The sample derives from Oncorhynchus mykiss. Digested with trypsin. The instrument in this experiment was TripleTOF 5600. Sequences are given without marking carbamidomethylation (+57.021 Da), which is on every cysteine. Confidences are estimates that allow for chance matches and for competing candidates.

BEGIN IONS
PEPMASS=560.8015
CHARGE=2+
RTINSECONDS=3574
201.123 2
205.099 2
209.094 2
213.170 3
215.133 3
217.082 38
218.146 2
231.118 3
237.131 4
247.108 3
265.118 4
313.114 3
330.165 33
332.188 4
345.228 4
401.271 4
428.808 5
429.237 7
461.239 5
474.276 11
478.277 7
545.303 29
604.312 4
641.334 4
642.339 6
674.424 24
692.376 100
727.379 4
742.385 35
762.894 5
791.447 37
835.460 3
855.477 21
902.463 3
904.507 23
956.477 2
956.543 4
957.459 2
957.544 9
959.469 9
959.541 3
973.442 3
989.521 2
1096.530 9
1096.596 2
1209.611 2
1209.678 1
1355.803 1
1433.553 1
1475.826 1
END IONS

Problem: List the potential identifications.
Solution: SELVFAEIGR
Conf.: firm

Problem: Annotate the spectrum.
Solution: {"217.082": "b(2)", "330.165": "b(3)", "345.228": "y(3)", "429.237": "b(4)", "461.239": "FAEI internal", "474.276": "y(4)", "545.303": "y(5)", "692.376": "y(6)", "791.447": "y(7)"}

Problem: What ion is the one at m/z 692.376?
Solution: For m/z 692.376, the assignment is y(6): the last 6 residues (FAEIGR), charge 1+.

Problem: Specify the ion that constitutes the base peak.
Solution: Identity of m/z 692.376: y(6) - the last 6 residues (FAEIGR), charge 1+.